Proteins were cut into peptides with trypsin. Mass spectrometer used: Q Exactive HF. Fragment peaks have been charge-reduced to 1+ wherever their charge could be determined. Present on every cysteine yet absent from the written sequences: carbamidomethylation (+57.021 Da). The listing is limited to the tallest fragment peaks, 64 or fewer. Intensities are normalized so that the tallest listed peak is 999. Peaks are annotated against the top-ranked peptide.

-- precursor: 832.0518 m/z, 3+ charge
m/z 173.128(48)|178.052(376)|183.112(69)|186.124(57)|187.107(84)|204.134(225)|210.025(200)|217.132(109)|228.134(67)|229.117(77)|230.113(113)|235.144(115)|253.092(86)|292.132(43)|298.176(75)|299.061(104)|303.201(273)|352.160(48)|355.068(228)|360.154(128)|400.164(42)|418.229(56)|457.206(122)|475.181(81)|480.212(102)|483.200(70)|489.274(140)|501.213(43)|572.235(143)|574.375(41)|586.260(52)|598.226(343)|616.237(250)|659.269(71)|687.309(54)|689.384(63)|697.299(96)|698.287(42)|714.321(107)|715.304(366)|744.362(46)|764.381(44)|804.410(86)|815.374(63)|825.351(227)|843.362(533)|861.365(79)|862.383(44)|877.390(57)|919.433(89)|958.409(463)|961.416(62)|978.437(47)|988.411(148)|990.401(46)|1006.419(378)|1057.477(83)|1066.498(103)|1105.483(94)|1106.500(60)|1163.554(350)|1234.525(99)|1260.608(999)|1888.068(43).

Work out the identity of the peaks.
y2+ +GK = 204.13; y3+ +V = 303.20; y4+ +D = 418.23; y5+ +A = 489.27; y7+ +SI = 689.38; y8+ +D = 804.41; y9+ +D = 919.43; y10+ +F = 1066.50; y11+ +P = 1163.55; y12+ +P = 1260.61; b4+ = 501.21; b5+ +D = 616.24; b6+ +V = 715.30; b7+ +Q = 843.36; b8+ +Y = 1006.42; b9+ +V = 1105.48; b10+ +E = 1234.53; y2-H2O+ = 186.12; y2-NH3+ = 187.11; y19-NH3++ = 1057.48; b4-H2O+ = 483.20; b5-H2O+ = 598.23; b6-H2O+ = 697.30; b7-H2O+ = 825.35; b8-H2O+ = 988.41; a6+ = 687.31; int VQ = 228.13; int VE = 229.12; int HD = 253.09; int HDV = 352.16; int PFD = 360.15; int FHD = 400.16; int PPFD = 457.21; int PFDD = 475.18; int PPFDD = 572.24; int PPFDDS = 659.27

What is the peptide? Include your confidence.
ESFHDVQYVEPPFDDSIADVGK
Certainty: 99%

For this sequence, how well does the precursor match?
The theoretical value, m/z 832.0518, yields a relative error of 0.0 ppm.

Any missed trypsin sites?
No missed sites.